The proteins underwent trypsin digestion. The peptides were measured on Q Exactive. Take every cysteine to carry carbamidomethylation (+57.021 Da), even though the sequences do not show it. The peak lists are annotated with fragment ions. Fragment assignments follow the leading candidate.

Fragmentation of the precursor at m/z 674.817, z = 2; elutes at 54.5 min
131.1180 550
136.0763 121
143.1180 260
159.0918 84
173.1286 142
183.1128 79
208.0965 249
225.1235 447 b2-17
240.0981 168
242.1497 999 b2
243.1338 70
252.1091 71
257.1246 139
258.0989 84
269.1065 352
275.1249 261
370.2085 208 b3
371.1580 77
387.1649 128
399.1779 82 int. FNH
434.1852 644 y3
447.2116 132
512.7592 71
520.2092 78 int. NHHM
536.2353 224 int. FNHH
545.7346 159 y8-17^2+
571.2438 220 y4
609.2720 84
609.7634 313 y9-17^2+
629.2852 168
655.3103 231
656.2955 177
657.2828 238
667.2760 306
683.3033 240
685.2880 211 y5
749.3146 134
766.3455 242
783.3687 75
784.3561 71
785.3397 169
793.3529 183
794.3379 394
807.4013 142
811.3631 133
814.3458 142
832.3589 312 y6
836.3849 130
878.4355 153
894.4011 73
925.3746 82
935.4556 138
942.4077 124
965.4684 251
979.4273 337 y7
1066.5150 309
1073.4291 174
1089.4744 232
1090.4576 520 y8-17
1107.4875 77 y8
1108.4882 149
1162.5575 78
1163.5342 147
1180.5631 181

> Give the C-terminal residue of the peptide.
That is phenylalanine (F).

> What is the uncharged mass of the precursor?
With 1.00728 as the proton mass, (m/z − 1.00728) × 2 = 1347.619 Da.

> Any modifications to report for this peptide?
No modifications to list.

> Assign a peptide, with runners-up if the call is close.
LQQFFNHHMF
Reliability: confident

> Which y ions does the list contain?
y3, y4, y5, y6, y7 and y8.